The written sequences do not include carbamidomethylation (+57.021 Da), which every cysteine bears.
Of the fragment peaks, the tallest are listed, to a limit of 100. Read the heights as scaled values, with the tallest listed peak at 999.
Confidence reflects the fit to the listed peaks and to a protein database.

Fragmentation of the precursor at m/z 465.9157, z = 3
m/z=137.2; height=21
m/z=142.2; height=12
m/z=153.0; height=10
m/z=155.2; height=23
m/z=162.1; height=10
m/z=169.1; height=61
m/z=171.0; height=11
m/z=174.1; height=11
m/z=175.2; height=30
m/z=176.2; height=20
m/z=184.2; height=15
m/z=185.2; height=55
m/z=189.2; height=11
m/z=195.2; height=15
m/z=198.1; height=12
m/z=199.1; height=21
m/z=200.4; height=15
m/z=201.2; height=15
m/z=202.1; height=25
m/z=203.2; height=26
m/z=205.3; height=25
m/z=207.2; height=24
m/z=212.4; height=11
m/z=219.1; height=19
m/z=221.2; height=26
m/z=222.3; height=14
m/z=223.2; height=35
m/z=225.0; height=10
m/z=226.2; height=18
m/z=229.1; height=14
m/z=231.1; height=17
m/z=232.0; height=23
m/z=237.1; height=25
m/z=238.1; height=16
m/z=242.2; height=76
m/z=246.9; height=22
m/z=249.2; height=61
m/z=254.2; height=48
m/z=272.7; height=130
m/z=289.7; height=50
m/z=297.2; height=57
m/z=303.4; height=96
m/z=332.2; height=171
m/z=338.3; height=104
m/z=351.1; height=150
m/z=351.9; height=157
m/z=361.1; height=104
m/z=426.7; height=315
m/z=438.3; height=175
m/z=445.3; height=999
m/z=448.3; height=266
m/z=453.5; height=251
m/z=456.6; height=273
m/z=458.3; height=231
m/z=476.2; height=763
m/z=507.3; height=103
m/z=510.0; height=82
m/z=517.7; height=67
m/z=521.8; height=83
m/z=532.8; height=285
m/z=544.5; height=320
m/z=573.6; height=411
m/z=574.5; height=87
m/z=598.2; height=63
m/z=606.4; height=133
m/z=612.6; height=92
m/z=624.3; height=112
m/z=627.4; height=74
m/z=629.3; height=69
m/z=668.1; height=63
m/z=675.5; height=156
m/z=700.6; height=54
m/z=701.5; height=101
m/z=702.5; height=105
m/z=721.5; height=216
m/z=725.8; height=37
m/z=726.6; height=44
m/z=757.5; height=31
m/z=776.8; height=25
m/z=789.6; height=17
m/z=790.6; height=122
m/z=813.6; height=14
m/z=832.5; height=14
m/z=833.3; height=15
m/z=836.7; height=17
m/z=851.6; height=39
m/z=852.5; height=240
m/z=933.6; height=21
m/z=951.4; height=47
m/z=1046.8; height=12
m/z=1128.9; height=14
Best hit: R(+10)PQDVDMVIFR(+10) 0.99
PTMs: a heavy SILAC label on R1 and a heavy SILAC label on R11 | Molecular formula: C48[13C]12H98N10[15N]8O17S | Monoisotopic mass: 1394.7243 Da | Explained intensity: 51% | Cleavages seen: 7 of 10 | Protein: Isocitrate dehydrogenase [NADP] (icd, P65099) | Location: 133-143 | Organism: Staphylococcus aureus
Fragment assignments: 445.3 = y3+, 476.2 = b8++, 544.5 = y4+, 426.7 = b7++, 532.8 = b9++, 852.5 = b7+, 721.5 = b6+, 332.2 = y2+, 675.5 = y5+, 606.4 = b5+ or b10++, 272.7 = y4++, 790.6 = y6+, 361.1 = b6++, 338.3 = y5++, 507.3 = b4+, 185.2 = y1+, 254.2 = b4++, 951.4 = b8+, 223.2 = y3++, 933.6 = b8-H2O+

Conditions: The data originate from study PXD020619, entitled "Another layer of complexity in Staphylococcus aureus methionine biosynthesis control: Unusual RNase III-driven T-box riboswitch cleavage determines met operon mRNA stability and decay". The sample was sourced from Staphylococcus aureus subsp. aureus str. Newman. Sample details: strain: Newman; material: cells; medium: chemically defined medium without methionine; treatment: methionine addition after methionine deprivation; dose: 10 mM methionine. The proteins underwent trypsin digestion. Low-resolution MS/MS; allow 0.5 m/z on fragment masses.